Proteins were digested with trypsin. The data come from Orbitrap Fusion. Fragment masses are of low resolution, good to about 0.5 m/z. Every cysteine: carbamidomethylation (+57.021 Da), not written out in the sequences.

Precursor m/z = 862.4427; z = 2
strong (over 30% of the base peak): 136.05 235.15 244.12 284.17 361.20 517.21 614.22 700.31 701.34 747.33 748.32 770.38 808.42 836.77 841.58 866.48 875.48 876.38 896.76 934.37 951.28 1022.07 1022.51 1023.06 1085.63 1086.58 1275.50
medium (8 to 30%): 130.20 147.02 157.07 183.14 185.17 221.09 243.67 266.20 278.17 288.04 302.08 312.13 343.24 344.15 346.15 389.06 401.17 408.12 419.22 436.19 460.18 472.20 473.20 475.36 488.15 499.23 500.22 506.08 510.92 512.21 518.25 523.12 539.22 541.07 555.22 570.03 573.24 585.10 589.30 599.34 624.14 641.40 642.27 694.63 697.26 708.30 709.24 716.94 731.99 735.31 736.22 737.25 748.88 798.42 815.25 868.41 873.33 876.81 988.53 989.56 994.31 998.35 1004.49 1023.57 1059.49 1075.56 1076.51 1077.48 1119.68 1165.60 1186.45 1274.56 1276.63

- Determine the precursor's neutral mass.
  First m/z − 1.00728, then × 2: 1722.871 Da.

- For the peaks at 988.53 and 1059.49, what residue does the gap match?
  The residue mass of alanine (A) is 71.04, which matches the gap of 70.96.

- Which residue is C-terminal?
  K, lysine.

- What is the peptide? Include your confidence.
  LSTFSEAIQSSTEVPK
Confidence in the match: 0.99
Could also be: none in contention

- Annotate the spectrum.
  147.02 y1+ | 183.14 b2-H2O+ | 244.12 y2+ | 284.17 b3-H2O+ | 302.08 b3+ | 343.24 y3+ | 472.20 y4+ | 573.24 y5+ | 642.27 y6-H2O+ | 708.30 a7+ | 747.33 y7+ | 748.32 y7+ isotope | 875.48 y8+ | 988.53 y9+ | 1059.49 y10+ | 1275.50 y12+ | 1276.63 y12+ isotope

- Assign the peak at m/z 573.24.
  The ion at m/z 573.24 is y5+, corresponding to the last 5 residues (TEVPK), charge 1+.

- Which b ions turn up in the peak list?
  b3.

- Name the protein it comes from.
  ABC transporter related (Tery_0331, Q119L9), residues 294 to 309.